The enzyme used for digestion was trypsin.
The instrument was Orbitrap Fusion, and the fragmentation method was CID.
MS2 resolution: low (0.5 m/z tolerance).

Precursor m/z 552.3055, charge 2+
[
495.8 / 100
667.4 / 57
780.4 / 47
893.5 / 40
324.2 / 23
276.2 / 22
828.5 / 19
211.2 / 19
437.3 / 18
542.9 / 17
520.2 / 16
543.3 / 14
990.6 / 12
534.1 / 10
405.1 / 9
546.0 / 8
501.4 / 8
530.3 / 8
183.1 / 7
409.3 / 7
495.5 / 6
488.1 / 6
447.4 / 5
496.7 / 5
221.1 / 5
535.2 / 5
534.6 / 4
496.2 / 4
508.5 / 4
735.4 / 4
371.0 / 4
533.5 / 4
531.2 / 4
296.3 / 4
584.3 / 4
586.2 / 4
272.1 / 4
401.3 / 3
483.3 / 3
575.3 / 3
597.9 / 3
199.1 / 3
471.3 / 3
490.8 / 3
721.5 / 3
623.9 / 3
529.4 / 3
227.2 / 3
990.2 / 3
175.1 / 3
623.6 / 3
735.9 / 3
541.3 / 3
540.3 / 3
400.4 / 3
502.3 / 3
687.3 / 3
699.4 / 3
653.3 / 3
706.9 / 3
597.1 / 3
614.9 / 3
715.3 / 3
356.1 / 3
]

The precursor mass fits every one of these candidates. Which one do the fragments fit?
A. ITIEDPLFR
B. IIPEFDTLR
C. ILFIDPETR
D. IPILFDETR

D, that is, IPILFDETR. b and y ions that find a matching peak: 4 for A, 7 for B, 9 for C and 16 for D.

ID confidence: 0.99
Peak assignments: 495.8 y8++, 667.4 y5, 780.4 y6, 893.5 y7, 324.2 b3, 276.2 y2, 828.5 b7, 211.2 b2, 437.3 b4, 520.2 y4, 543.3 precursor-H2O++, 990.6 y8, 405.1 y3, 183.1 a2, 409.3 a4, 296.3 a3, 175.1 y1, 699.4 b6